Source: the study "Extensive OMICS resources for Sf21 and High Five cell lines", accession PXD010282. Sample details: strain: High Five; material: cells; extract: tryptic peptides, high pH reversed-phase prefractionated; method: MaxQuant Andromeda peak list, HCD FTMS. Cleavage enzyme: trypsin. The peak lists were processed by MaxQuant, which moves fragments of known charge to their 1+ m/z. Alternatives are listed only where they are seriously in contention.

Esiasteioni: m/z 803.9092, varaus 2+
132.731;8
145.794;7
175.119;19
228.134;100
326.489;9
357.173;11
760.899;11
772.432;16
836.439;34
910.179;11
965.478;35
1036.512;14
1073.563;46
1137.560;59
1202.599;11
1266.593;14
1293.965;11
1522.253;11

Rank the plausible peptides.
INLETAEASDM(+15.99)IKR
ID confidence: very high, 99%

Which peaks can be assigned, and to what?
175.119 -> y1 | 836.439 -> y7 | 965.478 -> y8 | 1036.512 -> y9 | 1137.560 -> y10 | 1266.593 -> y11 | 228.134 -> b2 | 772.432 -> y7-CH4SO | 1073.563 -> y10-CH4SO | 1202.599 -> y11-CH4SO

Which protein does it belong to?
Succinate--CoA ligase [ADP-forming] subunit beta, mitochondrial (LOC113493526, A0A7E5VGA9, Trichoplusia ni), residues 214 to 227.

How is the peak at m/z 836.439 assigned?
m/z 836.439 is assigned as y7, that is, the last 7 residues (ASDMIKR), charge 1+.